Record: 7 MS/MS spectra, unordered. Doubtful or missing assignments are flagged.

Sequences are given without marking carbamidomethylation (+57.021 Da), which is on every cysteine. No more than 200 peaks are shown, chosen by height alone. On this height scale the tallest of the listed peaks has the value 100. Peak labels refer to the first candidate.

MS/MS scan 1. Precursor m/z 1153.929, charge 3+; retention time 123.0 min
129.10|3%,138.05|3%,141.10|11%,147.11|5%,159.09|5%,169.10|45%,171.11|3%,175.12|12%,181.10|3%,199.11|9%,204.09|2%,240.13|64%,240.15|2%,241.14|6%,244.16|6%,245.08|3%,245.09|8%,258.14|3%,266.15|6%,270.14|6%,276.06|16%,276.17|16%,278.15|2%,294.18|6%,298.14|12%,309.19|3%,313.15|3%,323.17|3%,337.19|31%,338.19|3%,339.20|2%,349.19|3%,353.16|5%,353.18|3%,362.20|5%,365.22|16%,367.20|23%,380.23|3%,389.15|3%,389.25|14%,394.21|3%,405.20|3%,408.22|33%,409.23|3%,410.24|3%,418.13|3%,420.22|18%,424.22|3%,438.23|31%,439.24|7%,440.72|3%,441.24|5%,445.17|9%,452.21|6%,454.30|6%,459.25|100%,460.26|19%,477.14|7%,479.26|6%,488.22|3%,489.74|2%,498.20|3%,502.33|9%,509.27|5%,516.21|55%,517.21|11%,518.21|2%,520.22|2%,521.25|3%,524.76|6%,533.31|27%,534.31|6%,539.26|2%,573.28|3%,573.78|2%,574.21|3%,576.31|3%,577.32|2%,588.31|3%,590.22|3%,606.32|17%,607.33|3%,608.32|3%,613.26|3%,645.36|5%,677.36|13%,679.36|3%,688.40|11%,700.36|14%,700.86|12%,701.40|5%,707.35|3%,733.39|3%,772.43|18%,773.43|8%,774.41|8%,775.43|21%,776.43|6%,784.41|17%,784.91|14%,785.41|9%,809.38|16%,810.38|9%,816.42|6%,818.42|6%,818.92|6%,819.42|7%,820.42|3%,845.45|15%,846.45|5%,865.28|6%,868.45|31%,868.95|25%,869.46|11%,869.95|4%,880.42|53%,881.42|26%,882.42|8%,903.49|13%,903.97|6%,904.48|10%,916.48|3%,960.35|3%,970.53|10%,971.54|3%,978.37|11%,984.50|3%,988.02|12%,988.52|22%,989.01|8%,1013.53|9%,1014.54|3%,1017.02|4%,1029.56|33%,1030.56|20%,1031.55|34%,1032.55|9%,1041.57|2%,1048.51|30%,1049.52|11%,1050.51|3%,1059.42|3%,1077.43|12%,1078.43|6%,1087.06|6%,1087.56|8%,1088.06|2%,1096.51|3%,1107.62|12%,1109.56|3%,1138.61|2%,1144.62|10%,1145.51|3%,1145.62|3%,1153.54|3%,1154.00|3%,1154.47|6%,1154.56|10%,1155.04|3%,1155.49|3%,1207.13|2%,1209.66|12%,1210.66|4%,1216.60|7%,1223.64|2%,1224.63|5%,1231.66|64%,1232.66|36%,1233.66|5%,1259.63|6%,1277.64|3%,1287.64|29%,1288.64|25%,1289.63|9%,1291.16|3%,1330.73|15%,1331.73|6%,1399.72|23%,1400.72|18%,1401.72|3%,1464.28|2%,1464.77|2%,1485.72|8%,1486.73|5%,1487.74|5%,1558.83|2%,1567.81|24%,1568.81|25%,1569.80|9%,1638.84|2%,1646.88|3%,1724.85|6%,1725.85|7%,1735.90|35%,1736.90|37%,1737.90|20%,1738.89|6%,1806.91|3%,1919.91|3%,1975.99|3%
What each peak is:
m/z 147.11: y1
m/z 362.20: y3
m/z 459.25: y4
m/z 645.36: y6
m/z 819.42: y8
m/z 1029.56: y10
m/z 608.32: y11++
m/z 1399.72: y13
m/z 700.36: y13++
m/z 1567.81: y15
m/z 784.41: y15++
m/z 1638.84: y16
m/z 1735.90: y17
m/z 868.45: y17++
m/z 903.97: y18++
m/z 988.02: y20++
m/z 1087.06: y22++
m/z 245.09: b2
m/z 445.17: b4
m/z 516.21: b5
m/z 613.26: b6
m/z 809.38: b8
m/z 880.42: b9
m/z 1048.51: b11
m/z 1216.60: b13
m/z 1287.64: b14
m/z 1724.85: b19
m/z 129.10: y1-H2O
m/z 258.14: y2-NH3
m/z 441.24: y4-H2O
m/z 1464.28: y31-NH3++
m/z 181.10: b2-CH4SO
m/z 452.21: b5-CH4SO
m/z 498.20: b5-H2O
m/z 816.42: b9-CH4SO
m/z 1223.64: b14-CH4SO
m/z 488.22: a5
m/z 1259.63: a14
m/z 240.13: internal AAP
m/z 266.15: internal APP
m/z 270.14: internal APT
m/z 294.18: internal PPV
m/z 298.14: internal PEA
m/z 313.15: internal PSQ
m/z 337.19: internal AAPP
m/z 339.20: internal VAPA
m/z 353.18: internal PAPS
m/z 365.22: internal APPV
m/z 367.20: internal APTP
m/z 408.22: internal PAPAA
m/z 438.23: internal PAAPT
m/z 533.31: internal PPVAPA
m/z 539.26: internal PAPSW
m/z 159.09: imm(W)
m/z 241.14: internal AAP isotope
m/z 338.19: internal AAPP isotope
m/z 409.23: internal PAPAA isotope
m/z 439.24: internal PAAPT isotope
m/z 460.26: y4 isotope
m/z 517.21: b5 isotope
m/z 534.31: internal PPVAPA isotope
m/z 700.86: y13++ isotope
m/z 784.91: y15++ isotope
m/z 785.41: y15++ 2nd isotope
m/z 810.38: b8 isotope
m/z 820.42: y8 isotope
m/z 868.95: y17++ isotope
m/z 869.46: y17++ 2nd isotope
m/z 869.95: y17++ 3rd isotope
m/z 881.42: b9 isotope
m/z 882.42: b9 2nd isotope
m/z 988.52: y20++ isotope
m/z 989.01: y20++ 2nd isotope
m/z 1030.56: y10 isotope
m/z 1049.52: b11 isotope
m/z 1087.56: y22++ isotope
m/z 1088.06: y22++ 2nd isotope
m/z 1288.64: b14 isotope
m/z 1289.63: b14 2nd isotope
m/z 1400.72: y13 isotope
m/z 1401.72: y13 2nd isotope
m/z 1464.77: y31-NH3++ isotope
m/z 1568.81: y15 isotope
m/z 1725.85: b19 isotope
m/z 1736.90: y17 isotope
m/z 1737.90: y17 2nd isotope
m/z 1738.89: y17 3rd isotope
Proposed peptide: M(ox)PEAAPPVAPAPAAPTPAAPAPAPSWPLSSSVPSQK
Posterior probability: 99%
Also possible: none close
Calculated mass: 3458.7544 Da
Share of listed intensity explained: 60%
Cleavages seen: 22 of 35
Residues whose order the peaks leave open: M1-P2, E3-A4, P7-V8, P10-A11, P12-A13, P15-T16, P17-A18, P22-A23, P24-S25, P27-L28, S31-V32, S34-Q35

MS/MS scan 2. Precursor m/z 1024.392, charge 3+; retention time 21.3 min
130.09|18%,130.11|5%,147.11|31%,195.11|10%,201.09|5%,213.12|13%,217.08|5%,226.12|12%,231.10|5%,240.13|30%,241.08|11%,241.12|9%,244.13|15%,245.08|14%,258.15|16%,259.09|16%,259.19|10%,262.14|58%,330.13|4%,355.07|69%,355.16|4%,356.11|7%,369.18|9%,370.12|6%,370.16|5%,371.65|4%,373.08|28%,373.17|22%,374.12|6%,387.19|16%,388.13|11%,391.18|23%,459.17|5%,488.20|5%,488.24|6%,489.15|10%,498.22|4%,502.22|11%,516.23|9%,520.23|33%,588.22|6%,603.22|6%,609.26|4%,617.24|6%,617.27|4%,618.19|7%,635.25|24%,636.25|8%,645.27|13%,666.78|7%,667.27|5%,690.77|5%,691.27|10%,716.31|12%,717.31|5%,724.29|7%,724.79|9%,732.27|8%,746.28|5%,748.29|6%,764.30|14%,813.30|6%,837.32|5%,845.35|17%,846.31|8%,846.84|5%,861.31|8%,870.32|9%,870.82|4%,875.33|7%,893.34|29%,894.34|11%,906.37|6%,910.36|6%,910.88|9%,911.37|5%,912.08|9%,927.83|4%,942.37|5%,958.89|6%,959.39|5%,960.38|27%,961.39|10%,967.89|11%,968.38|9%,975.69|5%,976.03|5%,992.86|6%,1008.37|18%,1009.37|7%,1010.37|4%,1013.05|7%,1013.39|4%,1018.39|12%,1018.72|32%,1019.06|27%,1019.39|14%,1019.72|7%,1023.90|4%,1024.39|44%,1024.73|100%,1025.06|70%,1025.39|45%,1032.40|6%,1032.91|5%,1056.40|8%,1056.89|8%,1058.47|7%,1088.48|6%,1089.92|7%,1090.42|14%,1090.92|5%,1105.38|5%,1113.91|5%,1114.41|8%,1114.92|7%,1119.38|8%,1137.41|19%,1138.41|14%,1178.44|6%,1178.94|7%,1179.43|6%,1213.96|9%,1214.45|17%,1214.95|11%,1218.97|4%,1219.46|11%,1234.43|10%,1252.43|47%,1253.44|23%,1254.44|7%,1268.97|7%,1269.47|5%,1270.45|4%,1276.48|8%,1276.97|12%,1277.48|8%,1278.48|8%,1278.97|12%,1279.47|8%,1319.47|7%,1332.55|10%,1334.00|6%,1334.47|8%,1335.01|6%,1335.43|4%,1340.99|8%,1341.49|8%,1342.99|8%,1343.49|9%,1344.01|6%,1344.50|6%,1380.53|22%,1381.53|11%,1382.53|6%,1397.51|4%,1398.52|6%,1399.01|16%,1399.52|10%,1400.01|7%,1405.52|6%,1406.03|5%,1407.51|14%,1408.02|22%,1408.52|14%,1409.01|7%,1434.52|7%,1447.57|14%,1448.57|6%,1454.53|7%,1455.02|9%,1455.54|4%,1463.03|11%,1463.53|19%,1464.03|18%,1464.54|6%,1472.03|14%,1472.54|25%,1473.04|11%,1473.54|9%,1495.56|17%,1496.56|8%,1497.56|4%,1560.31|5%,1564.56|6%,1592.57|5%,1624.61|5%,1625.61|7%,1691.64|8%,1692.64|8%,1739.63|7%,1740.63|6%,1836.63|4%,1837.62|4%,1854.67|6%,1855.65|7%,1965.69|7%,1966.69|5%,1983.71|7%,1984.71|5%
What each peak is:
m/z 147.11: y1
m/z 262.14: y2
m/z 391.18: y3
m/z 520.23: y4
m/z 635.25: y5
m/z 764.30: y6
m/z 893.34: y7
m/z 1008.37: y8
m/z 1137.41: y9
m/z 1252.43: y10
m/z 1380.53: y11
m/z 690.77: y11++
m/z 1495.56: y12
m/z 748.29: y12++
m/z 1624.61: y13
m/z 1739.63: y14
m/z 870.32: y14++
m/z 1854.67: y15
m/z 927.83: y15++
m/z 1983.71: y16
m/z 1056.40: y17++
m/z 1113.91: y18++
m/z 1178.44: y19++
m/z 1213.96: y20++
m/z 1278.48: y21++
m/z 1342.99: y22++
m/z 1407.51: y23++
m/z 1472.03: y24++
m/z 258.15: b2
m/z 387.19: b3
m/z 516.23: b4
m/z 645.27: b5
m/z 716.31: b6
m/z 845.35: b7
m/z 960.38: b8
m/z 1088.48: b9
m/z 609.26: b10++
m/z 1332.55: b11
m/z 666.78: b11++
m/z 1447.57: b12
m/z 724.29: b12++
m/z 1691.64: b14
m/z 910.36: b15++
m/z 967.89: b16++
m/z 1032.40: b17++
m/z 1089.92: b18++
m/z 1218.97: b20++
m/z 1276.48: b21++
m/z 1340.99: b22++
m/z 1405.52: b23++
m/z 1463.03: b24++
m/z 130.09: y1-NH3
m/z 244.13: y2-H2O
m/z 373.17: y3-H2O
m/z 502.22: y4-H2O
m/z 617.24: y5-H2O
m/z 746.28: y6-H2O
m/z 875.33: y7-H2O
m/z 1234.43: y10-H2O
m/z 861.31: y14-H2O++
m/z 1836.63: y15-H2O
m/z 1965.69: y16-H2O
m/z 1334.00: y22-H2O++
m/z 1398.52: y23-H2O++
m/z 1399.01: y23-NH3++
m/z 240.13: b2-H2O
m/z 241.12: b2-NH3
m/z 369.18: b3-H2O
m/z 370.16: b3-NH3
m/z 498.22: b4-H2O
m/z 942.37: b8-H2O
m/z 837.32: b14-H2O++
m/z 958.89: b16-H2O++
m/z 1454.53: b24-NH3++
m/z 488.24: a4
m/z 1018.39: parent-H2O+++
m/z 1018.72: parent-NH3+++
m/z 1024.39: parent+++
m/z 201.09: internal EA
m/z 217.08: internal ED-CO
m/z 231.10: internal EE-CO
m/z 241.08: internal EE-H2O
m/z 245.08: internal ED
m/z 259.09: internal EE
m/z 330.13: internal EEA
m/z 356.11: internal EDE-H2O
m/z 370.12: internal EEE-H2O
m/z 374.12: internal EDE
m/z 388.13: internal EEE
m/z 459.17: internal EEEA
m/z 488.20: internal DKED
m/z 489.15: internal EDDE
m/z 636.25: y5 isotope
m/z 667.27: b11++ isotope
m/z 717.31: b6 isotope
m/z 724.79: b12++ isotope
m/z 870.82: y14++ isotope
m/z 894.34: y7 isotope
m/z 959.39: b16-H2O++ isotope
m/z 961.39: b8 isotope
m/z 968.38: b16++ isotope
m/z 1009.37: y8 isotope
m/z 1010.37: y8 2nd isotope
m/z 1019.06: parent-NH3+++ isotope
m/z 1019.39: parent-NH3+++ 2nd isotope
m/z 1024.73: parent+++ isotope
m/z 1025.06: parent+++ 2nd isotope
m/z 1025.39: parent+++ 3rd isotope
m/z 1056.89: y17++ isotope
m/z 1090.42: b18++ isotope
m/z 1090.92: b18++ 2nd isotope
m/z 1114.41: y18++ isotope
m/z 1114.92: y18++ 2nd isotope
m/z 1138.41: y9 isotope
m/z 1178.94: y19++ isotope
m/z 1214.45: y20++ isotope
m/z 1214.95: y20++ 2nd isotope
m/z 1219.46: b20++ isotope
m/z 1253.44: y10 isotope
m/z 1254.44: y10 2nd isotope
m/z 1276.97: b21++ isotope
m/z 1277.48: b21++ 2nd isotope
m/z 1278.97: y21++ isotope
m/z 1279.47: y21++ 2nd isotope
m/z 1341.49: b22++ isotope
m/z 1343.49: y22++ isotope
m/z 1344.01: y22++ 2nd isotope
m/z 1344.50: y22++ 3rd isotope
m/z 1381.53: y11 isotope
m/z 1382.53: y11 2nd isotope
m/z 1399.52: y23-NH3++ isotope
m/z 1400.01: y23-NH3++ 2nd isotope
m/z 1406.03: b23++ isotope
m/z 1408.02: y23++ isotope
m/z 1408.52: y23++ 2nd isotope
m/z 1409.01: y23++ 3rd isotope
m/z 1448.57: b12 isotope
m/z 1455.02: b24-NH3++ isotope
m/z 1463.53: b24++ isotope
m/z 1464.03: b24++ 2nd isotope
m/z 1464.54: b24++ 3rd isotope
m/z 1472.54: y24++ isotope
m/z 1473.04: y24++ 2nd isotope
m/z 1473.54: y24++ 3rd isotope
m/z 1496.56: y12 isotope
m/z 1497.56: y12 2nd isotope
m/z 1625.61: y13 isotope
m/z 1692.64: b14 isotope
m/z 1740.63: y14 isotope
m/z 1966.69: y16-H2O isotope
m/z 1984.71: y16 isotope
Proposed peptide: KEEEEAEDKEDDEDKDEDEEDEEDK
Posterior probability: 99%
Also possible: none close
Calculated mass: 3070.1542 Da
Share of listed intensity explained: 82%
Cleavages seen: 24 of 24
Residues whose order the peaks leave open: none

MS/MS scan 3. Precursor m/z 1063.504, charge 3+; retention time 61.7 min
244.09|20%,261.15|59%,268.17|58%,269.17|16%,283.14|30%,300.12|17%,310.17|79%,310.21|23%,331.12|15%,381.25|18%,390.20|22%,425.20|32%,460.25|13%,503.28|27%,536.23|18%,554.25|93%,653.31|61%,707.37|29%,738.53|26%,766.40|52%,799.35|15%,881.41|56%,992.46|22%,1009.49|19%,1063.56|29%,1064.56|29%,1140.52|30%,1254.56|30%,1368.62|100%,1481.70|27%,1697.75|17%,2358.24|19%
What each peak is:
m/z 310.17: y2
m/z 425.20: y3
m/z 554.25: y4
m/z 653.31: y5
m/z 766.40: y6
m/z 881.41: y7
m/z 1009.49: y8
m/z 1140.52: y9
m/z 1254.56: y10
m/z 1368.62: y11
m/z 1481.70: y12
m/z 1697.75: y14
m/z 536.23: y4-H2O
m/z 992.46: y8-NH3
m/z 244.09: internal QD
m/z 331.12: internal NSE
Proposed peptide: (ac)-YLDGLTAERTSQNSELNNMQDLVEDYK
Posterior probability: 90%
Also possible: none close
Calculated mass: 3187.4616 Da
Share of listed intensity explained: 61%
Cleavages seen: 12 of 26
Residues whose order the peaks leave open: Y1-N13, S14-E15, Y26-K27

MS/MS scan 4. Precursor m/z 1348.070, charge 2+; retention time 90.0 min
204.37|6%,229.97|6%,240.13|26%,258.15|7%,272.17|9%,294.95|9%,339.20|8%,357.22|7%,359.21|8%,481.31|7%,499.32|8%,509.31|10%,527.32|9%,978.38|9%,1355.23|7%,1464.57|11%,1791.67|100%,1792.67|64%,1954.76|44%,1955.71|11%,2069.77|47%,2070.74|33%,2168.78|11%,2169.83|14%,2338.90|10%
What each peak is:
m/z 272.17: y2
m/z 359.21: y3
m/z 1464.57: y12
m/z 1791.67: y15
m/z 1954.76: y16
m/z 2069.77: y17
m/z 258.15: b3
m/z 357.22: b4
m/z 527.32: b6
m/z 240.13: b3-H2O
m/z 339.20: b4-H2O
m/z 509.31: b6-H2O
m/z 499.32: a6
m/z 1792.67: y15 isotope
Proposed peptide: GSLVGLVDYPDDEEEDEEEESSPR
Posterior probability: 90%
Also possible: none close
Calculated mass: 2694.1304 Da
Share of listed intensity explained: 75%
Cleavages seen: 9 of 23
Residues whose order the peaks leave open: G1-L3, G5-L6, P10-D12, E13-S21, P23-R24

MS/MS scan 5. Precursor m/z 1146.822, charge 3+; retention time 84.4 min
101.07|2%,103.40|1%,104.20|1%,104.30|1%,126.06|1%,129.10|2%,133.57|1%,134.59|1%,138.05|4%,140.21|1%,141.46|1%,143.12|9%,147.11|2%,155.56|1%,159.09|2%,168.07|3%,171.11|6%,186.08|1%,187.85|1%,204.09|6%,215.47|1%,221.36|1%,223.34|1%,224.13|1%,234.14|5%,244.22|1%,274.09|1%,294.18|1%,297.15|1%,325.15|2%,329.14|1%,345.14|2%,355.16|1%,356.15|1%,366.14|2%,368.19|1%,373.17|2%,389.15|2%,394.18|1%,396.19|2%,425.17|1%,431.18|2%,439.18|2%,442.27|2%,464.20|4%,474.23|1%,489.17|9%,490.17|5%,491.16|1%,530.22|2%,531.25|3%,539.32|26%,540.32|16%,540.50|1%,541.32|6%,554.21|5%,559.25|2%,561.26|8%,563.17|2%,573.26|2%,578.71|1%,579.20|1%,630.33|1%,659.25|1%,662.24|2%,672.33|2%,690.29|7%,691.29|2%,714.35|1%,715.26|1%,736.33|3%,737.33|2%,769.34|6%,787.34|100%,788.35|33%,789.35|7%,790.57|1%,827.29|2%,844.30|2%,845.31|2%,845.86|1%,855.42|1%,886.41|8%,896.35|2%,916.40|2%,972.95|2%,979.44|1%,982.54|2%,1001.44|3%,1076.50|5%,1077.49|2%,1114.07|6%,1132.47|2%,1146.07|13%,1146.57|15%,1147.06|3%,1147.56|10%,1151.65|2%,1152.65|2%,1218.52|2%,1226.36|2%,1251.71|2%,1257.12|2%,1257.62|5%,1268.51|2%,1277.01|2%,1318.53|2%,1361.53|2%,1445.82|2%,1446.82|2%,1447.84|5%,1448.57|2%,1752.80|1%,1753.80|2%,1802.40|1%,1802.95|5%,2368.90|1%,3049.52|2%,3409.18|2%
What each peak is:
m/z 147.11: y1
m/z 234.14: y2
m/z 464.20: y4
m/z 690.29: y6
m/z 787.34: y7
m/z 394.18: y7++
m/z 886.41: y8
m/z 1001.44: y9
m/z 1132.47: y10
m/z 1448.57: y13
m/z 171.11: b2
m/z 373.17: b4
m/z 559.25: b5
m/z 672.33: b6
m/z 916.40: b8
m/z 129.10: y1-H2O
m/z 769.34: y7-H2O
m/z 355.16: b4-H2O
m/z 143.12: a2
m/z 531.25: a5
m/z 294.18: internal VPP
m/z 329.14: internal EQA
m/z 345.14: internal SEQ
m/z 389.15: internal SDW
m/z 439.18: internal PPED
m/z 530.22: internal DWID
m/z 554.21: internal PPEDD
m/z 101.07: imm(Q)
m/z 159.09: imm(W)
m/z 691.29: y6 isotope
m/z 788.35: y7 isotope
m/z 789.35: y7 2nd isotope
Proposed peptide: AVSDWIDEQEKGSSEQAESDNMDVPPEDDSK isolated at M+1
Posterior probability: 90%
Also possible: none close
Calculated mass: 3436.4372 Da
Share of listed intensity explained: 47%
Cleavages seen: 14 of 30
Residues whose order the peaks leave open: A1-V2, S3-D4, D7-E8, Q9-E18, S19-N21, P26-E27

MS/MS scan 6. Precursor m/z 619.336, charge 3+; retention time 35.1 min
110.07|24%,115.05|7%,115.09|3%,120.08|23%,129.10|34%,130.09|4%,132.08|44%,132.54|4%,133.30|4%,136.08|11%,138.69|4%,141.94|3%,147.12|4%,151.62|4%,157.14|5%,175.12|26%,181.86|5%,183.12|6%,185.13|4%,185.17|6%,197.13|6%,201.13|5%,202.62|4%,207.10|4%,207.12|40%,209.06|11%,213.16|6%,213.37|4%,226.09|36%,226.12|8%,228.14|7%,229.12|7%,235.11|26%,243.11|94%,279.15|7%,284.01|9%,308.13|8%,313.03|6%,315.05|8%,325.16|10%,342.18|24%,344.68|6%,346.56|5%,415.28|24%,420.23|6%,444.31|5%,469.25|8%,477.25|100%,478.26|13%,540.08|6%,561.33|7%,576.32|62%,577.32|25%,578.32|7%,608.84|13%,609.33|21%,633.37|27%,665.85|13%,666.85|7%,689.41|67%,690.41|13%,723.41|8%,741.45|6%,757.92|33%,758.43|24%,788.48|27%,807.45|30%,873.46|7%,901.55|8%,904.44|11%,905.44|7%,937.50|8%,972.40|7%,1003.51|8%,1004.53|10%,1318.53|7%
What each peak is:
m/z 175.12: y1
m/z 477.25: y5
m/z 576.32: y6
m/z 901.55: y9
m/z 689.41: y13-NH3++
m/z 788.48: y15-H2O++
m/z 110.07: imm(H)
m/z 478.26: y5 isotope
m/z 577.32: y6 isotope
m/z 578.32: y6 2nd isotope
Proposed peptide: M(ox)DKAKIHDIVLVGGSTR
Posterior probability: 80%
Also possible: none close

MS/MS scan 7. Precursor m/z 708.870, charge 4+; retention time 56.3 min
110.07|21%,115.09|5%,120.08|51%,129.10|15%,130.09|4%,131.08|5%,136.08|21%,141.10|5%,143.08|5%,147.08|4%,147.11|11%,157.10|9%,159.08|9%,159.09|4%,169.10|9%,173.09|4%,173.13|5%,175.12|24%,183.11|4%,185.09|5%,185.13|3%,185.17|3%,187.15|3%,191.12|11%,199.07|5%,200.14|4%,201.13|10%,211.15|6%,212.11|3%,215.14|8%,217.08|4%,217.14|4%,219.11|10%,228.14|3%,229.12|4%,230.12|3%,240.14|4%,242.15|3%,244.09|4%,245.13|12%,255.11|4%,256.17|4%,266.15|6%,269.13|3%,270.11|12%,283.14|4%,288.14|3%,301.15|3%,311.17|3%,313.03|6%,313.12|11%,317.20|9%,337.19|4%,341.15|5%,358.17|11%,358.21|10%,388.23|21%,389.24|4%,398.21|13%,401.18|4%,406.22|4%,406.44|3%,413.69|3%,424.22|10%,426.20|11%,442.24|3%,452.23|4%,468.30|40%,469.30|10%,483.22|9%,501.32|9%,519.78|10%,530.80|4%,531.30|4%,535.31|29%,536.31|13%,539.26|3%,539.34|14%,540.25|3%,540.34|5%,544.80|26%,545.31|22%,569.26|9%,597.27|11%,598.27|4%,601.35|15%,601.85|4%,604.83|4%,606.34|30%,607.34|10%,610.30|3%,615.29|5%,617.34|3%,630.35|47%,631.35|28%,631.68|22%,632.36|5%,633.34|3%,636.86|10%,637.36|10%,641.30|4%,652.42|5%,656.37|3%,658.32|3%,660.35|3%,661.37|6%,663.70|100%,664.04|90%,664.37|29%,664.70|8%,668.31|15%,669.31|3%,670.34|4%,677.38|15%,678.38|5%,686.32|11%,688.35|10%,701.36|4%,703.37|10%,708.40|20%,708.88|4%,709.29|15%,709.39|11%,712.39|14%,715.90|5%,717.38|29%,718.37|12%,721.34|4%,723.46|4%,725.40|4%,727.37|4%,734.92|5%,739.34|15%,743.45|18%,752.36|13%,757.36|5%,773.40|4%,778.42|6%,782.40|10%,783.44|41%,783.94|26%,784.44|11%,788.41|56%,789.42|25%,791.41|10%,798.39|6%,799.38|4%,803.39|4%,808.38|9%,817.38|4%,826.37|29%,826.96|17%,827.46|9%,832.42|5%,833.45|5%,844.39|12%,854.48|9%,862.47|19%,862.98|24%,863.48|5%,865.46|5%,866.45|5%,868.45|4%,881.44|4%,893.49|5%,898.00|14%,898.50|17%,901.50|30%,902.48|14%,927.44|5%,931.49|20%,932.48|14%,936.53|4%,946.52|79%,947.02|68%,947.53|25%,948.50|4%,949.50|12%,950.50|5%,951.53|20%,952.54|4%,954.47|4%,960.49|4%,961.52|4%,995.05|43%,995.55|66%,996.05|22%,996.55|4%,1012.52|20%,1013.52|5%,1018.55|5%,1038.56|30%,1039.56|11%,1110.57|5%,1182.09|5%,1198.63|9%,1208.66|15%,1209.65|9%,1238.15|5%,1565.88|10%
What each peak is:
m/z 175.12: y1
m/z 630.35: y5
m/z 717.38: y6
m/z 788.41: y7
m/z 901.50: y8
m/z 1038.56: y9
m/z 519.78: y9++
m/z 1208.66: y11
m/z 604.83: y11++
m/z 661.37: y12++
m/z 734.92: y13++
m/z 1565.88: y14
m/z 783.44: y14++
m/z 826.96: y15++
m/z 862.47: y16++
m/z 898.00: y17++
m/z 946.52: y18++
m/z 995.05: y19++
m/z 663.70: y19+++
m/z 217.08: b2
m/z 615.29: b8
m/z 686.32: b9
m/z 757.36: b10
m/z 844.39: b11
m/z 199.07: b2-H2O
m/z 313.12: b4-H2O
m/z 426.20: b5-H2O
m/z 483.22: b6-H2O
m/z 540.25: b7-H2O
m/z 597.27: b8-H2O
m/z 668.31: b9-H2O
m/z 739.34: b10-H2O
m/z 826.37: b11-H2O
m/z 658.32: a9
m/z 115.09: internal AA-CO
m/z 131.08: internal AS-CO
m/z 141.10: internal PA-CO
m/z 143.08: internal AA
m/z 157.10: internal SP-CO
m/z 159.08: internal AS
m/z 169.10: internal PA
m/z 185.09: internal SP
m/z 185.13: internal IA
m/z 212.11: internal PN
m/z 217.14: internal PF-CO
m/z 228.14: internal GGL
m/z 230.12: internal AAS
m/z 240.14: internal PAA
m/z 245.13: internal PF
m/z 266.15: internal PPA
m/z 337.19: internal PPAA
m/z 358.21: internal PFL
m/z 424.22: internal PPAAS
m/z 110.07: imm(H)
m/z 120.08: imm(F)
m/z 631.35: y5 isotope
m/z 632.36: y5 2nd isotope
m/z 664.04: y19+++ isotope
m/z 664.37: y19+++ 2nd isotope
m/z 664.70: y19+++ 3rd isotope
m/z 669.31: b9-H2O isotope
m/z 783.94: y14++ isotope
m/z 784.44: y14++ 2nd isotope
m/z 789.42: y7 isotope
m/z 827.46: y15++ isotope
m/z 862.98: y16++ isotope
m/z 863.48: y16++ 2nd isotope
m/z 898.50: y17++ isotope
m/z 947.02: y18++ isotope
m/z 947.53: y18++ 2nd isotope
m/z 995.55: y19++ isotope
m/z 996.05: y19++ 2nd isotope
m/z 996.55: y19++ 3rd isotope
m/z 1039.56: y9 isotope
Proposed peptide: ESGGLGGGAASPPAASPFLGLHIASPPNFR
Posterior probability: 99%
Also possible: none close
Calculated mass: 2831.4355 Da
Share of listed intensity explained: 58%
Cleavages seen: 19 of 29
Residues whose order the peaks leave open: E1-S2, G3-G8, G20-L21, P26-F29

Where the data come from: organism=Homo sapiens. Proteins were cut into peptides with trypsin. Fragmentation: HCD.